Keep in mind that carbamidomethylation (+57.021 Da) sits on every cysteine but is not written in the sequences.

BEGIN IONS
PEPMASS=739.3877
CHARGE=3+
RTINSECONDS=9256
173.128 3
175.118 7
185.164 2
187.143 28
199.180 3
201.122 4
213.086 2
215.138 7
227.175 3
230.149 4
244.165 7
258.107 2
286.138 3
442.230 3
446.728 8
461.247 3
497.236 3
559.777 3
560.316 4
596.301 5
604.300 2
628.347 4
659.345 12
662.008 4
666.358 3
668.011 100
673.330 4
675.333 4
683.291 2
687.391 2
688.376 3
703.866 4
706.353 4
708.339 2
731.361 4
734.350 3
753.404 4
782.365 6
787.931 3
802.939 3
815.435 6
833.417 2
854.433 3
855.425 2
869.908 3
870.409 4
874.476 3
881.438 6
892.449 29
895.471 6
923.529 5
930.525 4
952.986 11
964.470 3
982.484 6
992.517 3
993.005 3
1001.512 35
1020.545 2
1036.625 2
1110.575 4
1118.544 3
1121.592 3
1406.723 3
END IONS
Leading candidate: TLPN(deam)GQVVGEVTKPETINYR (confidence 98%)
PTMs: deamidation on N4
Chemical formula: C97H158N26O33
Calculated mass: 2215.1485 Da
Precursor error: -3.2 ppm
Backbone bonds with an ion: 11 of 19
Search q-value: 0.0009
Measured neutral mass: 2215.141 Da
Residues whose order the peaks leave open: T1-L2, G5-Q6, G9-V11, P14-E15, T16-Y19
Fragment annotation:
y1+ 175.118
a2+ 187.143
b2+ 215.138
internal-VGE 286.138
y7++ 446.728
internal-PN(deam)GQV 497.236
internal-PN(deam)GQVV 596.301
y5+ 666.358
y18+++ 668.011
y12++ 703.866
y13++ 753.404
y14++ 802.939
y7+ 892.449
y16++ 895.471
y17++ 952.986
y18-H2O++ 992.517
y18-NH3++ 993.005
y18++ 1001.512
y8+ 1020.545
y9+ 1121.592
y12+ 1406.723

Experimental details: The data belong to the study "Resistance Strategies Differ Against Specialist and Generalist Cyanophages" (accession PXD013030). Cleavage enzyme: trypsin. Measured on Q Exactive (HCD).